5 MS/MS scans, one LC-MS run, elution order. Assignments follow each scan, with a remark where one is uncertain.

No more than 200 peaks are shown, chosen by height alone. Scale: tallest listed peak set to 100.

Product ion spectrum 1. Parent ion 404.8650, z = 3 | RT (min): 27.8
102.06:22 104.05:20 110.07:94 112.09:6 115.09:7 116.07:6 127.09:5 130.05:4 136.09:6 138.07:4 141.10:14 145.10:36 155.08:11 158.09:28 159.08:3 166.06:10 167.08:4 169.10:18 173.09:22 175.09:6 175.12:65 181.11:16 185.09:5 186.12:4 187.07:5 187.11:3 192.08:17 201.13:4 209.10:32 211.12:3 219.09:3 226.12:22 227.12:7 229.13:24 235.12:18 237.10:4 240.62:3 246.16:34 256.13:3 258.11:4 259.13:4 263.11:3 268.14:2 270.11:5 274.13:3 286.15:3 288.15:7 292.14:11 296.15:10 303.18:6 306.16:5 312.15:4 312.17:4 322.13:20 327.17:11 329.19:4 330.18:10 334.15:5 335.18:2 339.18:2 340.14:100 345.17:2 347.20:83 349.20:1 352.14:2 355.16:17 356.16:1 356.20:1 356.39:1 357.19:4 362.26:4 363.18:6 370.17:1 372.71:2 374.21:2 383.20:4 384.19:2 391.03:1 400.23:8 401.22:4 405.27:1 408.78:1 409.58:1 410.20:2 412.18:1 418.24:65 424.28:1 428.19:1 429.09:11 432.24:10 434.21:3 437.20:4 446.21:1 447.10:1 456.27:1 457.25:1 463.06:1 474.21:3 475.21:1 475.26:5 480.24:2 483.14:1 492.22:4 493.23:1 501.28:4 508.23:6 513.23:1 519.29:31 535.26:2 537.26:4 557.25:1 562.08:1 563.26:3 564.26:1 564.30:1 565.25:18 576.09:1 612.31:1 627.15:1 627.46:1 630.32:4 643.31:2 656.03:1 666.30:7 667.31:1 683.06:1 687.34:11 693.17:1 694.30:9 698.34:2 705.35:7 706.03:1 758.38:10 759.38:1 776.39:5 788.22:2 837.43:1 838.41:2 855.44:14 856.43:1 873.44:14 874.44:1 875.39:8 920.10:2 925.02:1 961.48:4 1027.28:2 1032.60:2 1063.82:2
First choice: MAHPAGETATAR, probability 0.99
Mods: none | Precursor mass error: +1.2 ppm | Organism: Cyprinodon variegatus | Measured neutral mass: 1211.573 Da
Fragment annotation: 340.14 = b3, 110.07 = Imm-H, 347.20 = y3, 175.12 = y1, 418.24 = y4, 145.10 = TA-CO internal, 246.16 = y2, 209.10 = AH internal, 519.29 = y5, 158.09 = y1-NH3, 229.13 = y2-NH3, 173.09 = TA internal, 102.06 = Imm-E, 226.12 = PAG internal, 104.05 = Imm-M, 322.13 = b3-H2O, 235.12 = HP internal, 169.10 = PA internal, 565.25 = b6, 355.16 = PAGE internal, 181.11 = AH-CO internal, 873.44 = y9, 141.10 = PA-CO internal, 855.44 = y9-H2O, 155.08 = TA-H2O internal, 687.34 = y7-H2O, 758.38 = y8-H2O, 330.18 = y3-NH3, 694.30 = b7, 400.23 = y4-H2O, 666.30 = a7, 227.12 = PAG internal M+1, 705.35 = y7, 112.09 = Imm-R-NH3, 175.09 = a2, 508.23 = b5, 363.18 = HPAG internal, 776.39 = y8, 187.07 = GE internal, 306.16 = AHP internal, 501.28 = y5-H2O, 437.20 = b4, 258.11 = AGE internal, 312.15 = a3, 401.22 = y4-NH3, 537.26 = a6, 630.32 = y6-H2O, 329.19 = y3-H2O, 159.08 = GE-CO internal, 480.24 = a5, 874.44 = y9 M+1, 759.38 = y8-H2O M+1, 356.16 = PAGE internal M+1, 667.31 = a7 M+1

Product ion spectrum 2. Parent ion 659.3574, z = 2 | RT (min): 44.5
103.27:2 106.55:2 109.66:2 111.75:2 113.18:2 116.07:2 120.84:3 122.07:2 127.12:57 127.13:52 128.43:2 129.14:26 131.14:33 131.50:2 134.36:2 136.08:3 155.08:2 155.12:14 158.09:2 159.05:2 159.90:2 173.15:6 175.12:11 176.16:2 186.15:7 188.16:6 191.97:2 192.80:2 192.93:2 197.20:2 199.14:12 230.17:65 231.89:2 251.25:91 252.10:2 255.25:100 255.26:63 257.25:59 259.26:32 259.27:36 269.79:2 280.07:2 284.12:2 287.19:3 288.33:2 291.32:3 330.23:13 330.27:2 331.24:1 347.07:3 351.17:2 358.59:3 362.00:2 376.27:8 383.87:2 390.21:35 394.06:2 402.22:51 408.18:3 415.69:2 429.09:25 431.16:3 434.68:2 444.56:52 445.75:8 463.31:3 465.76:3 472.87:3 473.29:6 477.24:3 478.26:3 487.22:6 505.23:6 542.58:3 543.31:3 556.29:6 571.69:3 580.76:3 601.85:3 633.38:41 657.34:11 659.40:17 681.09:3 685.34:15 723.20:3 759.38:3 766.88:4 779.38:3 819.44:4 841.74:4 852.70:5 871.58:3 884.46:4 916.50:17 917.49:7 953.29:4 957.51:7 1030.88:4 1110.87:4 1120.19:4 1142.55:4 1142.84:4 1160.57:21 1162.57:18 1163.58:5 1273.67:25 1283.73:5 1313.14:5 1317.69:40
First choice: [TMT6plex]-GDPGEP[Oxidation]GSK[TMT6plex], probability 0.40
Measured neutral mass: 1316.700 Da
Fragment annotation: 230.17 = tag ion, 127.12 = reporter ion, 127.13 = reporter ion, 402.22 = b2, 633.38 = y4, 131.14 = reporter ion, 129.14 = reporter ion, 916.50 = y7, 685.34 = b5, 657.34 = a5, 376.27 = y1, 556.29 = b4, 819.44 = y6, 463.31 = y2, 287.19 = b1

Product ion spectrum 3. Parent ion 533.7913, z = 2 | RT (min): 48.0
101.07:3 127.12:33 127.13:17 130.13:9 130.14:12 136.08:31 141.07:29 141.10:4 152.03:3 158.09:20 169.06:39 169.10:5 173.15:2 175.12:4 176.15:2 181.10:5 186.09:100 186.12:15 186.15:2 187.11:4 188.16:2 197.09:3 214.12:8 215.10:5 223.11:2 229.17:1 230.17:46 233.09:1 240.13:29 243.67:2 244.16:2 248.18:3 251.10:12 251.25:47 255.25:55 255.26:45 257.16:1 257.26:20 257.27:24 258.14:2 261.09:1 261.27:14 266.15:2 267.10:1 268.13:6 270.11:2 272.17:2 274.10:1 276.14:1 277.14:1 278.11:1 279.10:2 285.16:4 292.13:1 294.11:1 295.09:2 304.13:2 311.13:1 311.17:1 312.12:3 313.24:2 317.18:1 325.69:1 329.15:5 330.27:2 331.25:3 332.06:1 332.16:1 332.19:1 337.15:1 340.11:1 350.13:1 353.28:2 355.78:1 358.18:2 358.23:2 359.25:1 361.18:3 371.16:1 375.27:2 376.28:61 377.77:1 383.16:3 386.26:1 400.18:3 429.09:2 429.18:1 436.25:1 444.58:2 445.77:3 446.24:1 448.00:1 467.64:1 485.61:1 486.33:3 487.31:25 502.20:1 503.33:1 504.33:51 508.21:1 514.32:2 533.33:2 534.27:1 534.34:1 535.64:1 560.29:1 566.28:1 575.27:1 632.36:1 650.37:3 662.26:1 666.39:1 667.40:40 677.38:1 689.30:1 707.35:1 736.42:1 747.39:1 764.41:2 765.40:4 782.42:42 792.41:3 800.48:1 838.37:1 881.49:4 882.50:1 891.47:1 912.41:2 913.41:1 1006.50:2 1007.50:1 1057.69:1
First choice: ANVDYQK[TMT6plex], probability 0.98
Mods: a TMT 6/10/11-plex tag on K7 | Precursor mass error: +2.1 ppm | Measured neutral mass: 1065.568 Da
Fragment annotation: 186.09 = b2, 376.28 = y1, 504.33 = y2, 230.17 = tag ion, 782.42 = y4, 667.40 = y3, 169.06 = b2-NH3, 127.12 = reporter ion, 136.08 = Imm-Y, 487.31 = y2-NH3, 158.09 = a2, 127.13 = reporter ion, 186.12 = NV-CO internal, 251.10 = DY-CO internal, 130.14 = reporter ion, 130.13 = reporter ion, 214.12 = NV internal, 268.13 = b3-NH3, 215.10 = VD internal, 329.15 = NVD internal, 881.49 = y5, 285.16 = b3, 187.11 = VD-CO internal, 765.40 = y4-NH3, 383.16 = b4-NH3, 486.33 = y2-H2O, 650.37 = y3-NH3, 101.07 = Imm-Q, 400.18 = b4, 764.41 = y4-H2O, 279.10 = DY internal, 359.25 = y1-NH3, 292.13 = YQ internal, 257.16 = a3, 882.50 = y5 M+1

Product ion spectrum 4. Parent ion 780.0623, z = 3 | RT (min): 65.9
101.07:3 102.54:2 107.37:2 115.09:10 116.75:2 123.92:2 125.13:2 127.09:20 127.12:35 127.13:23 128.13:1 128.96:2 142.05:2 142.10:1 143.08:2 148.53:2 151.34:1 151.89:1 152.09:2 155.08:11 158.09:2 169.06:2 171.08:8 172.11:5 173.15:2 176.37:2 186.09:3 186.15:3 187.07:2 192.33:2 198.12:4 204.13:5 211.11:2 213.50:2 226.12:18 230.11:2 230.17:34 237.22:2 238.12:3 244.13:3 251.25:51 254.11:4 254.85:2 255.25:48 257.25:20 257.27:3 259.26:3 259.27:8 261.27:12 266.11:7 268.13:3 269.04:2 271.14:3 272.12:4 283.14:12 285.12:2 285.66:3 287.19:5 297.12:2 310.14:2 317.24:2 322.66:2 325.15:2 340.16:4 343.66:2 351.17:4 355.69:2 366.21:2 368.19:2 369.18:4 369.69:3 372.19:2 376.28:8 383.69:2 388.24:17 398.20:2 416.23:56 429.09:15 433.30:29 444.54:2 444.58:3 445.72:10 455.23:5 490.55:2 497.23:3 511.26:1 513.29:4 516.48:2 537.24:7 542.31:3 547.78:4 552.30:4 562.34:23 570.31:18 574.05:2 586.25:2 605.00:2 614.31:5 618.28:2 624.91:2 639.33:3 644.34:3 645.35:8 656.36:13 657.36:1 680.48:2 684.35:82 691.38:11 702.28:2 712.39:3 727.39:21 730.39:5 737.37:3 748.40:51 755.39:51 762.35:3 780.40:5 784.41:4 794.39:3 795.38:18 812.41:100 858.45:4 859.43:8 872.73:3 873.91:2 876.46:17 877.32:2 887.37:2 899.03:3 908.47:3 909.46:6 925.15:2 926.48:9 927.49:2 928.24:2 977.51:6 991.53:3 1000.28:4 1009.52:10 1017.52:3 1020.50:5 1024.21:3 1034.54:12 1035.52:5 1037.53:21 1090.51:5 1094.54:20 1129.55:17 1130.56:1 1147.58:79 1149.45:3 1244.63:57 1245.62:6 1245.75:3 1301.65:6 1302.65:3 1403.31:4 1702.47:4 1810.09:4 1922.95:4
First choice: [TMT6plex]-GEPGNAGPQGPP[Oxidation]GTQGEEGK[TMT6plex], probability 0.90
Mods: a TMT 6/10/11-plex tag on the N-terminus, oxidation on P12 and a TMT 6/10/11-plex tag on K20 | Precursor mass error: +2.1 ppm | Organism: Cyprinodon variegatus | Measured neutral mass: 2337.165 Da
Fragment annotation: 812.41 = b7, 684.35 = b5, 1147.58 = y9, 1244.63 = y10, 416.23 = b2, 748.40 = y5, 755.39 = b6, 127.12 = reporter ion, 230.17 = tag ion, 433.30 = y2, 127.13 = reporter ion, 562.34 = y3, 727.39 = a6, 1037.53 = b9, 1094.54 = b10, 127.09 = PG-CO internal, 795.38 = b7-NH3, 226.12 = PQ internal, 570.31 = b4, 388.24 = a2, 876.46 = y6, 656.36 = a5, 1034.54 = y8, 283.14 = GPQ internal, 691.38 = y4, 155.08 = PG internal, 1009.52 = a9, 376.28 = y1, 171.08 = P[Oxidation]G internal, 859.43 = y6-NH3, 977.51 = y7, 1301.65 = y11, 909.46 = b8, 287.19 = b1, 1020.50 = b9-NH3, 730.39 = y5-H2O, 552.30 = b4-H2O, 254.11 = P[Oxidation]GT-H2O internal, 858.45 = y6-H2O, 784.41 = a7, 272.12 = P[Oxidation]GT internal, 1922.95 = y18, 340.16 = PGNA internal, 513.29 = b3, 198.12 = PQ-CO internal, 369.18 = PP[Oxidation]GT internal, 268.13 = GPP[Oxidation] internal, 794.39 = b7-H2O, 186.09 = NA internal, 1302.65 = y11 M+1, 101.07 = Imm-Q, 497.23 = PP[Oxidation]GTQ internal, 542.31 = a4, 211.11 = PP[Oxidation] internal, 187.07 = GE internal, 586.25 = P[Oxidation]GTQGE internal, 325.15 = GPP[Oxidation]G internal, 230.11 = TQ internal, 169.06 = GE-H2O internal, 143.08 = P[Oxidation]G-CO internal, 158.09 = NA-CO internal, 128.13 = reporter ion, 657.36 = a5 M+1

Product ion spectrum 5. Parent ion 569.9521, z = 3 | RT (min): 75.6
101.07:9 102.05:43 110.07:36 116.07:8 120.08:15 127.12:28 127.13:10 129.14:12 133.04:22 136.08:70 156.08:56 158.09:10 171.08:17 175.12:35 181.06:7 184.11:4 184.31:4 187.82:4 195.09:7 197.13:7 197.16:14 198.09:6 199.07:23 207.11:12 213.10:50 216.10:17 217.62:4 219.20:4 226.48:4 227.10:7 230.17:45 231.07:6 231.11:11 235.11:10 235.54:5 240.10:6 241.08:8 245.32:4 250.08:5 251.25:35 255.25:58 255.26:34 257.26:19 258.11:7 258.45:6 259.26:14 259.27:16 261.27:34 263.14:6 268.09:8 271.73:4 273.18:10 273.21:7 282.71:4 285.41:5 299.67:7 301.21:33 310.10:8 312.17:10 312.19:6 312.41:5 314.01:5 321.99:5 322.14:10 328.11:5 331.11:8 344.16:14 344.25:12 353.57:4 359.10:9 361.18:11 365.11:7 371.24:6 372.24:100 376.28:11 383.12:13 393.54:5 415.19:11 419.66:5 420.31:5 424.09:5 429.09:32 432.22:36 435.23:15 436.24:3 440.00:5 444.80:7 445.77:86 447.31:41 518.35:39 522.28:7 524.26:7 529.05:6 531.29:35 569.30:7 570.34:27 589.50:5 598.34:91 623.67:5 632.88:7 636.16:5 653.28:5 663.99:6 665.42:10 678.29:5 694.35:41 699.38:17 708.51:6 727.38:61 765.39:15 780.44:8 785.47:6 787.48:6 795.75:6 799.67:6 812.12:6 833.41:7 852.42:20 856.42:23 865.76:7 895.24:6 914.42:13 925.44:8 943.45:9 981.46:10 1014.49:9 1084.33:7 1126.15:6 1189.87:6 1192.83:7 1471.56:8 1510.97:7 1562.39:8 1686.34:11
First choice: [TMT6plex]-AAPEEESAYVAGER, probability 0.99
Mods: a TMT 6/10/11-plex tag on the N-terminus | Precursor mass error: +1.8 ppm | Organism: Cyprinodon variegatus | Measured neutral mass: 1706.834 Da | Termini: one end was not made by the enzyme
Fragment annotation: 372.24 = b2, 598.34 = b4, 136.08 = Imm-Y, 727.38 = b5, 230.17 = tag ion, 102.05 = Imm-E, 694.35 = y6, 432.22 = y4, 531.29 = y5, 175.12 = y1, 301.21 = b1, 127.12 = reporter ion, 856.42 = b6, 852.42 = y8, 699.38 = a5, 765.39 = y7, 344.16 = y3-NH3, 344.25 = a2, 129.14 = reporter ion, 415.19 = y4-NH3, 361.18 = y3, 981.46 = y9, 158.09 = y1-NH3, 127.13 = reporter ion, 322.14 = SAY internal, 943.45 = b7, 1014.49 = b8, 925.44 = b7-H2O, 273.21 = a1, 258.11 = AGE internal, 240.10 = AGE-H2O internal

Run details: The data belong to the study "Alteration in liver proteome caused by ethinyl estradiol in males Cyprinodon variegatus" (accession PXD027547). Species sampled: Cyprinodon variegatus. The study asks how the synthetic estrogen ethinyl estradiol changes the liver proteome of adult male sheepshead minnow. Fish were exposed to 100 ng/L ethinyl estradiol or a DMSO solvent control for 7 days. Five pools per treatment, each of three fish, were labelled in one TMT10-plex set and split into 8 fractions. Conditions of this sample: run type: fraction series; material: liver; sex: male; TMT mix: 5 ethinyl estradiol 100 ng/L pools and 5 solvent control (DMSO) pools; time: 7 days exposure. The proteins were cleaved with trypsin. Instrument of acquisition: LTQ Orbitrap Elite.